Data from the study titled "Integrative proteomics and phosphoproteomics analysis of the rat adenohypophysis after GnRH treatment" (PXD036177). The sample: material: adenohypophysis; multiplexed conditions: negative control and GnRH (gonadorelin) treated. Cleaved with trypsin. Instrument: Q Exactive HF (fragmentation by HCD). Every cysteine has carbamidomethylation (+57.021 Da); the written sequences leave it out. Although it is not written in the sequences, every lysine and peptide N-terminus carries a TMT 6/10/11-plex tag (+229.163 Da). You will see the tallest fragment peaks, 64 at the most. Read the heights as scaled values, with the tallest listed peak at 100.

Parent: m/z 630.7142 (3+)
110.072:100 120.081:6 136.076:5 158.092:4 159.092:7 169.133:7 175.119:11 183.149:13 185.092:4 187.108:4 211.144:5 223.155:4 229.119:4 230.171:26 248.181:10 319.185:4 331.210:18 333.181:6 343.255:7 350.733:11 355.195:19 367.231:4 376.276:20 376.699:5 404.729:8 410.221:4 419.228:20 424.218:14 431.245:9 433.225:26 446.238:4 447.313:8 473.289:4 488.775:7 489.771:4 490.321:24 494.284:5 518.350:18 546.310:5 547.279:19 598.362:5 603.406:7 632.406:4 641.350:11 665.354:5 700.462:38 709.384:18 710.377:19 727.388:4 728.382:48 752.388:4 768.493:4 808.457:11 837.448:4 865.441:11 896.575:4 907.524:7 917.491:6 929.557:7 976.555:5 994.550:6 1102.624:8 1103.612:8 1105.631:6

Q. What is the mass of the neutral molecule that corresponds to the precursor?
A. 1889.121 Da, the result of (m/z minus 1.00728) times 3.

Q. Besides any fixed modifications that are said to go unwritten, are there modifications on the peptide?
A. No modification to report.

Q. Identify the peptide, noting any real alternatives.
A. HNLDVVSPVPINK 0.99

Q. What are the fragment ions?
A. H immonium 110.072; PI-CO internal 183.149; SP internal 185.092; VS internal 187.108; PI internal 211.144; LD internal 229.119; intact tag 230.171; y(4) 2+ 350.733; b(4) 2+ 355.195; b(1) 367.231; y(1) 376.276; b(5) 2+ 404.729; y(2)-NH3 473.289; b(7)-H2O 2+ 488.775; y(2) 490.321; b(8) 2+ 546.310; y(3) 603.406; y(4) 700.462; b(4) 709.384; b(5) 808.457; y(6) 896.575; b(6) 907.524; b(7)-H2O 976.555; b(7) 994.550

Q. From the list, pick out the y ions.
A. y1, y2, y3, y4 and y6.

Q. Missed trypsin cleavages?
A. No site was missed.